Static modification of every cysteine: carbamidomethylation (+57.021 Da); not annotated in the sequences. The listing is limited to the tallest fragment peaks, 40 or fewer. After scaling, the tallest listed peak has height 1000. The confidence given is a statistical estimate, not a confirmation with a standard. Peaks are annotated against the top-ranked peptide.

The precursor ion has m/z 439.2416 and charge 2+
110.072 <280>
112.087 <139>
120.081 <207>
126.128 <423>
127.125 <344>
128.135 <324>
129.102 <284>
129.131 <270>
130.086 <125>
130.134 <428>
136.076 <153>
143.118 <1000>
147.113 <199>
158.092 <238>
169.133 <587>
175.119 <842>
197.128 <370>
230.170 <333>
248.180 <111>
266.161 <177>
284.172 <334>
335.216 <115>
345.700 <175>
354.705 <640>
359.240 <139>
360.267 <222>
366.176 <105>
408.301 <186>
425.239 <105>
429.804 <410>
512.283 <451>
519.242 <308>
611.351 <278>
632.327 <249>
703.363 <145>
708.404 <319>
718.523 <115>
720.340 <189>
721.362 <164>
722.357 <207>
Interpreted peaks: y1 +R (175.12) | y3 +LA (359.24) | b4 (519.24) | b5 +L (632.33) | b6 +A (703.36) | y1-NH3 (158.09) | immonium R-NH3 (112.09) | immonium F (120.08)
Interpretation: EFLELAR
ID confidence: about even, 40%
Precursor neutral mass: 876.469 Da

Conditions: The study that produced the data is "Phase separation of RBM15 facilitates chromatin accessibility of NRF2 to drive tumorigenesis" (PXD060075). The specimen is from Homo sapiens. The peptides come from proteins digested with trypsin. Precursors were fragmented using HCD; instrument: Q Exactive.